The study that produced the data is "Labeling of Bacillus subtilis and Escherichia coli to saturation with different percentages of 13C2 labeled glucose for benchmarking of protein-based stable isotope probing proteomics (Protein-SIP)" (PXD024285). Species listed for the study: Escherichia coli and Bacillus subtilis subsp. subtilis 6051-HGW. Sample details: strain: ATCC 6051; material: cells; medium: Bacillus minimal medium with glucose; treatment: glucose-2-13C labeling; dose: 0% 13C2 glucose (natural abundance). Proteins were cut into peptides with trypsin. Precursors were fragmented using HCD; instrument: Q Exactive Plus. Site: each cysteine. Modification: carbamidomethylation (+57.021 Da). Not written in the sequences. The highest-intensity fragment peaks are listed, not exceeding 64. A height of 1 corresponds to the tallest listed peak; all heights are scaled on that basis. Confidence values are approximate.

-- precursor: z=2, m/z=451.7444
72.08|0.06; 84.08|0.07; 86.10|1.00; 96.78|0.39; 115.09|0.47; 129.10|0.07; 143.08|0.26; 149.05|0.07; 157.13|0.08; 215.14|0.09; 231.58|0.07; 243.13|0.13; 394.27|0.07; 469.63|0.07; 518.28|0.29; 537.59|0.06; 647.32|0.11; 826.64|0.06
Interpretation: AAIELEEK, strong
Chemical formula: C39H67N9O15
Theoretical neutral mass: 901.4757 Da
Mass error: -1.6 ppm
Matched intensity: 73%
Species: Bacillus subtilis
Precursor neutral mass: 901.474 Da
Ions assigned: imm L/I 86.10, a2 115.09, y4 518.28, b2 143.08, internal IE 243.13, y5 647.32, internal IE-28 215.14, y1-18 129.10, imm K-17 84.08